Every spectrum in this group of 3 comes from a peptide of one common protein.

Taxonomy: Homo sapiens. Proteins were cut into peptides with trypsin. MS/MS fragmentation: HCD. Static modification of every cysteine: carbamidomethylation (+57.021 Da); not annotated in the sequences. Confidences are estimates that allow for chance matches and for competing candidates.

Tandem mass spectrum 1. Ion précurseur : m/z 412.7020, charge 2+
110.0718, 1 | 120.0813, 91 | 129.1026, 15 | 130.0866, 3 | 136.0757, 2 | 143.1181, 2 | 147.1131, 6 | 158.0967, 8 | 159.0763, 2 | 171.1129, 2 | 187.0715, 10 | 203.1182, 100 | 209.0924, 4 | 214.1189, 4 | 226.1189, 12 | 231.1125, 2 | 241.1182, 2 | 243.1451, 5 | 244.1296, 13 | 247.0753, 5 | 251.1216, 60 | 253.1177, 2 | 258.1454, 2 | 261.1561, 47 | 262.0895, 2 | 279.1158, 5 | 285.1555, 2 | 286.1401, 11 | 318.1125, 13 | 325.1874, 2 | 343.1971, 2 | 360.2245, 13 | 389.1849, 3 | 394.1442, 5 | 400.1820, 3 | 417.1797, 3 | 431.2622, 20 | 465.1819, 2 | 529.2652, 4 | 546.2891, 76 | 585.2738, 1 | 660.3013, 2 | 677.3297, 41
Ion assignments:
- 120.0813: imm(F)
- 546.2891: y5
- 251.1216: a2
- 261.1561: y2
- 677.3297: y6
- 431.2622: y4
- 129.1026: y1-18
- 318.1125: int MDA
- 360.2245: y3
- 244.1296: y2-17
- 286.1401: int DAV
- 187.0715: int DA
- 147.1131: y1
- 394.1442: b3
- 247.0753: int MD
- 243.1451: y2-18
- 279.1158: b2
- 214.1189: int VN
- 529.2652: y5-17
- 130.0866: y1-17
- 417.1797: int MDAV
- 400.1820: int DAVN
- 159.0763: int DA-28
- 143.1181: int AV-28
- 343.1971: y3-17
- 171.1129: int AV
- 660.3013: y6-17
- 465.1819: b4
- 285.1555: int AVN
Top candidate: FMDAVNK
Assignment confidence: 0.99

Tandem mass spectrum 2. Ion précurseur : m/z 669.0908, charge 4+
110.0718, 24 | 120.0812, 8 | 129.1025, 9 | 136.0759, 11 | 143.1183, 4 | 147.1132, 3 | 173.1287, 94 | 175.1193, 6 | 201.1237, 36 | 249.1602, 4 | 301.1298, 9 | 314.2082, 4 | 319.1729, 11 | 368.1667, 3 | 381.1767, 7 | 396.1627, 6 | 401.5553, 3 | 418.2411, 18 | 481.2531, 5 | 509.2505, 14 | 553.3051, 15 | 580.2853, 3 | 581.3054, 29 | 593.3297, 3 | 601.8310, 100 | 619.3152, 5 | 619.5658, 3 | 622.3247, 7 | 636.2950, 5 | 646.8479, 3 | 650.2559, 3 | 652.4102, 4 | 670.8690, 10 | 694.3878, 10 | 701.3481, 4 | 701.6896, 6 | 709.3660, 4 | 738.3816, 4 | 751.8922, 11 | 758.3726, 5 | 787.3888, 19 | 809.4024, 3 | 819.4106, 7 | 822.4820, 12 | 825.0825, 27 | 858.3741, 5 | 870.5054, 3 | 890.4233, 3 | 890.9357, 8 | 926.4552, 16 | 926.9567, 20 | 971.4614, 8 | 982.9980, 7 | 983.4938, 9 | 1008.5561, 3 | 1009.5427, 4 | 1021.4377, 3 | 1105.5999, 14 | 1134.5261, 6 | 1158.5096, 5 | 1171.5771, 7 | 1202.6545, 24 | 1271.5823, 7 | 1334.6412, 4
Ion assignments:
- 601.8310: y11^2+
- 173.1287: a2
- 201.1237: b2
- 581.3054: y5
- 825.0825: y22^3+
- 1202.6545: y11
- 110.0718: imm(H)
- 926.9567: y16^2+ iso1
- 787.3888: y21^3+
- 418.2411: y4
- 926.4552: y16^2+
- 553.3051: y10^2+
- 1105.5999: y10
- 822.4820: y7
- 319.1729: y3
- 751.8922: y13^2+
- 136.0759: imm(Y)
- 694.3878: y6
- 301.1298: int YH
- 983.4938: y17^2+ iso1
- 890.9357: y15^2+
- 381.1767: int PPAD
- 1171.5771: b11
- 982.9980: y17^2+
- 396.1627: int SGNH
- 175.1193: y1
- 758.3726: y20^3+
- 1334.6412: b12
- 709.3660: b7
- 314.2082: b3
- 701.3481: y18^3+
- 1008.5561: y9
- 401.5553: y11^3+
- 809.4024: y14^2+
Top candidate: SLLSGNHIAYDYHPPADKLYVGSR
Assignment confidence: 0.99

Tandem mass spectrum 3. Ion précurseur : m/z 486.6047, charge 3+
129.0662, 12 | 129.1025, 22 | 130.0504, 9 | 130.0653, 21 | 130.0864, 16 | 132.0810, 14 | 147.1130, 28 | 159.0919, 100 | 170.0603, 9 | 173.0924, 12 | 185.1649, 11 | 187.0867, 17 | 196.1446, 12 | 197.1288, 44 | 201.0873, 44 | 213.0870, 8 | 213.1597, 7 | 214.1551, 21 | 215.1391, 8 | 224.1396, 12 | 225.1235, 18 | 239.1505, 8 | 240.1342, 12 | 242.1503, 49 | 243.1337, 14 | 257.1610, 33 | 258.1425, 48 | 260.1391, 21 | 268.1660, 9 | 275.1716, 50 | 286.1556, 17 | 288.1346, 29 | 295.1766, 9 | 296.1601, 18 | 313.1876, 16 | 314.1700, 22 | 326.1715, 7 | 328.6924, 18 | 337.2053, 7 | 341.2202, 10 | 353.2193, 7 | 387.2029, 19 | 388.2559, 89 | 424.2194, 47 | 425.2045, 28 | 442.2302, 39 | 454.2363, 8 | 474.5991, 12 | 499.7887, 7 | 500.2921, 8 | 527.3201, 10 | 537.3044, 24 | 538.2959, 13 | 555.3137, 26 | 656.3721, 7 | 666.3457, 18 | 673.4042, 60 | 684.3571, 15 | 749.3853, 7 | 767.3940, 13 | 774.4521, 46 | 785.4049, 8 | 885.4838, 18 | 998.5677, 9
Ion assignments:
- 159.0919: imm(W)
- 388.2559: y3
- 673.4042: y5
- 275.1716: y2
- 242.1503: b2
- 258.1425: y2-17
- 424.2194: b4-18
- 774.4521: y6
- 201.0873: int AE
- 442.2302: b4
- 257.1610: y2-18
- 288.1346: int TW
- 147.1130: y1
- 425.2045: b4-17
- 555.3137: b5
- 537.3044: b5-18
- 129.1025: y1-18
- 314.1700: int LAE
- 260.1391: int TW-28
- 214.1551: a2
- 387.2029: int TWV
- 296.1601: b3-17
- 225.1235: b2-17
- 328.6924: y5-17^2+
- 666.3457: b6-18
- 885.4838: y7-18
- 286.1556: int WV
- 313.1876: b3
- 130.0864: y1-17
- 684.3571: b6
- 243.1337: int EL
- 767.3940: b7-18
- 224.1396: b2-18
- 173.0924: int AE-28
- 185.1649: int VI-28
- 527.3201: a5
- 341.2202: int VIQ
- 295.1766: b3-18
- 998.5677: y8-18
- 785.4049: b7
- 215.1391: int EL-28
- 213.1597: int VI
- 656.3721: y5-17
- 337.2053: y5^2+
- 499.7887: y8-18^2+
Top candidate: QLAELETWVIQK
Assignment confidence: 0.99

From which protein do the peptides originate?
Histone-lysine N-methyltransferase SETDB1 (SETDB1, Q15047).

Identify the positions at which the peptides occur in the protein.
QLAELETWVIQK (60-71), FMDAVNK (167-173), SLLSGNHIAYDYHPPADKLYVGSR (240-263).

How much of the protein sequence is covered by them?
Out of 1291 residues, 43; that is 3%.